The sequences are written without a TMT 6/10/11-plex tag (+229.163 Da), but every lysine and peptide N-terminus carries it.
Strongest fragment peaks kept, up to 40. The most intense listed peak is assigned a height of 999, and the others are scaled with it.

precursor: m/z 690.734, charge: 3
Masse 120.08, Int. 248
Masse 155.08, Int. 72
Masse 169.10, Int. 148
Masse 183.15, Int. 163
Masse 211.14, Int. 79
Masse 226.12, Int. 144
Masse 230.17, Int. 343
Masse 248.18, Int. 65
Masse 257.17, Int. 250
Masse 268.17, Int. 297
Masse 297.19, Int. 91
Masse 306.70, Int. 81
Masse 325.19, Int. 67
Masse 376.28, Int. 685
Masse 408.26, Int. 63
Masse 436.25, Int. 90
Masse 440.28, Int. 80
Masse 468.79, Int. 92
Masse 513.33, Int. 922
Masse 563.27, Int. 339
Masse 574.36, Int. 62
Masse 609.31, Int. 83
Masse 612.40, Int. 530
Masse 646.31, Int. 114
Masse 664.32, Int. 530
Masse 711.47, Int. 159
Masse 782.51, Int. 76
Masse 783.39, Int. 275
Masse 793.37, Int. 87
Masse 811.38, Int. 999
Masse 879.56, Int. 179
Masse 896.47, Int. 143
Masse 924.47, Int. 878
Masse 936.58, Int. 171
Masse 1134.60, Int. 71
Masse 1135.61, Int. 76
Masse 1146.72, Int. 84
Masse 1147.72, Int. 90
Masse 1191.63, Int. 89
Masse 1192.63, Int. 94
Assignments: y1 = 376.28, y2 = 513.33, y2(2+) = 257.17, y3 = 612.40, y3(2+) = 306.70, y4 = 711.47, y5 = 782.51, y6 = 879.56, y6(2+) = 440.28, y7 = 936.58, y7(2+) = 468.79, y9 = 1146.72, b3 = 563.27, b4 = 664.32, b5 = 811.38, b6 = 924.47, b8 = 1134.60, b9 = 1191.63, b4-H2O = 646.31, b5-H2O = 793.37, a5 = 783.39, a6 = 896.47, int(GP) = 155.08, int(PA) = 169.10, int(LP-CO) = 183.15, int(LP) = 211.14, int(GPA) = 226.12, int(PLG) = 268.17, int(GPAV) = 325.19, int(PLGPA) = 436.25, immonium F = 120.08, tag ion = 230.17, b8+i = 1135.61, y9+i = 1147.72, b9+i = 1192.63
Proposed sequence: SMDTFLPLGPAVVHK (confidence 99%)
PTMs: only the fixed ones
Chemical formula: C90[13C]8H158N20[15N]2O24S
Monoisotopic mass: 2069.1749 Da
Intensity explained: 96%
Cleavages seen: 11 of 14
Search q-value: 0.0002
Neutral mass: 2069.180 Da
Residues whose order the peaks leave open: S1-D3, P7-L8

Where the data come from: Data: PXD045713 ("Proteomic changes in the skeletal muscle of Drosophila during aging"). Biological source: Drosophila melanogaster. The sample: run type: fraction series; strain: w1118; material: thorax (skeletal muscle), male; mixed conditions: age 1 week and 8 weeks; fraction: 9. Cleaved with trypsin. Mass spectrometer: Orbitrap Fusion. Fragmentation method: HCD.